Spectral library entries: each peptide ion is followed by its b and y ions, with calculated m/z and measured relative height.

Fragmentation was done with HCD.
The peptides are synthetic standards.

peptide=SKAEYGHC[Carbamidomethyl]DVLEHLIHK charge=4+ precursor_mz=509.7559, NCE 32
147.113 | 0.725 y_1
216.134 | 0.479 b_2
284.172 | 0.322 y_2
287.171 | 0.129 b_3
324.203 | 0.257 y_5(2+)
397.256 | 0.198 y_3
467.575 | 0.203 y_11(3+)
494.801 | 0.123 y_8(2+)
524.711 | 0.176 b_9(2+)
540.937 | 0.299 y_13(3+)
574.245 | 0.122 b_10(2+)
607.630 | 1.000 y_15(3+)
630.788 | 0.109 b_11(2+)
632.329 | 0.326 y_10(2+)
647.399 | 0.300 y_5
695.309 | 0.184 b_12(2+)
700.859 | 0.183 y_11(2+)
729.370 | 0.432 y_12(2+)
763.838 | 0.109 b_13(2+)
776.441 | 0.221 y_6
810.901 | 0.291 y_13(2+)
820.380 | 0.181 b_14(2+)
889.525 | 0.117 y_7

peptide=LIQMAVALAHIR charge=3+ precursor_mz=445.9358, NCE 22
175.119 | 0.031 y_1
227.175 | 0.384 b_2
248.653 | 0.015 y_4(2+)
288.203 | 0.028 y_2
305.195 | 0.024 y_5(2+)
340.714 | 0.076 y_6(2+)
355.234 | 0.126 b_3
390.248 | 0.070 y_7(2+)
425.262 | 0.104 y_3
425.767 | 0.175 y_8(2+)
486.274 | 0.014 b_4
491.287 | 0.349 y_9(2+)
496.299 | 0.165 y_4
555.316 | 1.000 y_10(2+)
557.312 | 0.023 b_5
609.383 | 0.091 y_5
611.858 | 0.206 y_11(2+)
680.420 | 0.229 y_6
727.417 | 0.021 b_7
779.489 | 0.092 y_7
850.526 | 0.113 y_8
981.566 | 0.020 y_9

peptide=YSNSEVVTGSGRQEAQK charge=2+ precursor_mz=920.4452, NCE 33
147.113 | 0.092 y_1
251.103 | 0.090 b_2
275.171 | 0.063 y_2
346.208 | 0.140 y_3
365.146 | 0.091 b_3
452.178 | 0.100 b_4
580.805 | 0.024 y_11(2+)
581.220 | 0.193 b_5
603.310 | 0.027 y_5
630.339 | 0.069 y_12(2+)
680.289 | 0.184 b_6
694.860 | 0.059 y_13(2+)
738.376 | 0.126 y_14(2+)
779.357 | 0.029 b_7
795.398 | 0.154 y_15(2+)
816.432 | 0.123 y_7
838.914 | 0.154 y_16(2+)
903.464 | 0.183 y_8
960.486 | 0.554 y_9
1061.533 | 1.000 y_10
1160.602 | 0.849 y_11
1237.581 | 0.024 b_12
1259.670 | 0.390 y_12
1388.713 | 0.119 y_13
1475.745 | 0.070 y_14
1494.682 | 0.087 b_14
1565.719 | 0.051 b_15
1693.778 | 0.026 b_16

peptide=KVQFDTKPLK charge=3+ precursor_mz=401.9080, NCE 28
147.113 | 0.323 y_1
178.618 | 0.008 b_3(2+)
179.128 | 0.026 y_3(2+)
228.171 | 0.034 b_2
243.176 | 0.026 y_4(2+)
260.197 | 0.123 y_2
293.700 | 0.683 y_5(2+)
351.213 | 0.026 y_6(2+)
356.229 | 0.108 b_3
357.250 | 1.000 y_3
424.747 | 0.028 y_7(2+)
472.764 | 0.051 b_8(2+)
485.345 | 0.110 y_4
488.777 | 0.086 y_8(2+)
503.298 | 0.049 b_4
529.306 | 0.053 b_9(2+)
538.311 | 0.155 y_9(2+)
586.392 | 0.132 y_5
618.325 | 0.411 b_5
701.419 | 0.118 y_6
719.372 | 0.066 b_6
847.467 | 0.056 b_7
848.488 | 0.239 y_7
976.546 | 0.012 y_8